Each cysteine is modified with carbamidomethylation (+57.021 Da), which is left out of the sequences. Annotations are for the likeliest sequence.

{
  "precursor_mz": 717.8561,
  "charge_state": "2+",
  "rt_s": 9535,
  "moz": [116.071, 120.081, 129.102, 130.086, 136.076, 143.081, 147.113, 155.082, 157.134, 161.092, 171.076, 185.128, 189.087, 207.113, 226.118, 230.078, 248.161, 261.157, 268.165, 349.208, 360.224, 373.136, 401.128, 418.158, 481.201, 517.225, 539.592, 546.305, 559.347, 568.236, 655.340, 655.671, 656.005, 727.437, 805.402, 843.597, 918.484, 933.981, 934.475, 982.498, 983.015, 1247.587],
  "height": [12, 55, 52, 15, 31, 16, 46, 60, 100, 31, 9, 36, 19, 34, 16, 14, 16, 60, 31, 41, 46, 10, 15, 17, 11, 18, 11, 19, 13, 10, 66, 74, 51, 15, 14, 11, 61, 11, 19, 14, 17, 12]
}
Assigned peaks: 147.11: y1 +K | 261.16: y2 +N | 360.22: y3 +V | 546.31: y4 +W | 805.40: y6 +QM | 918.48: y7 +L | 189.09: b2 +ST | 418.16: b4 +DN | 517.23: b5 +V | 129.10: y1-H2O | 130.09: y1-NH3 | 171.08: b2-H2O | 401.13: b4-NH3 | 161.09: a2
Top candidate: STDNVLQMWVNK (confidence 0.99)
Neutral mass: 1433.698 Da

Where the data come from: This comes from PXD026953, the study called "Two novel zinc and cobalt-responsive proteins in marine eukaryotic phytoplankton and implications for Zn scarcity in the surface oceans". Proteolytic enzyme: trypsin. Measured on Q Exactive.